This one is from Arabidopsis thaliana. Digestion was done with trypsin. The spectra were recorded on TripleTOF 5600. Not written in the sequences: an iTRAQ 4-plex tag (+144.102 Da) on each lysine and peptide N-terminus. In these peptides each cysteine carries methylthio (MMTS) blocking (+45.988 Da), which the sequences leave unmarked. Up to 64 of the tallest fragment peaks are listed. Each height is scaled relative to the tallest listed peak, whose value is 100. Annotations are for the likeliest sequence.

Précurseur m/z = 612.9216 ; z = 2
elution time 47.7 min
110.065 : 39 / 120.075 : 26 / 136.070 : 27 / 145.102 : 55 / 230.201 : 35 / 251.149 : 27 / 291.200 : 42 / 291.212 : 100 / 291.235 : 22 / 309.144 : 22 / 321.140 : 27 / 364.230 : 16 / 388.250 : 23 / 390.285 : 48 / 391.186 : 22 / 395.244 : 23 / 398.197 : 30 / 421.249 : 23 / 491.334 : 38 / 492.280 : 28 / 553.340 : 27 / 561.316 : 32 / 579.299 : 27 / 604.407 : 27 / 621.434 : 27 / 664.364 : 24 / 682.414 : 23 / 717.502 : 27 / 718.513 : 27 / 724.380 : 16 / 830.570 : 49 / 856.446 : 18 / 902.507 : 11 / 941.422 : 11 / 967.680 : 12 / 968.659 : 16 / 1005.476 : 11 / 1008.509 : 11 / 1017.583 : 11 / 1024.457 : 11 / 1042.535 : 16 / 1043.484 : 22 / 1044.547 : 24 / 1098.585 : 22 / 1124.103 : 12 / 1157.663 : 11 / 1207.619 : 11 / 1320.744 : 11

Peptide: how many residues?
Length: 8 residues.

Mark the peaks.
291.212 (y1) | 390.285 (y2) | 491.334 (y3) | 604.407 (y4) | 717.502 (y5) | 830.570 (y6) | 230.201 (a1)

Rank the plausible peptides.
LHLLLTVK [0.99]

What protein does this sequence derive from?
Callose synthase 1 (CALS1, Q9AUE0), residues 1035 to 1042; the same sequence is also encoded elsewhere (other genes: 20).

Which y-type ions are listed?
y1, y2, y3, y4, y5 and y6.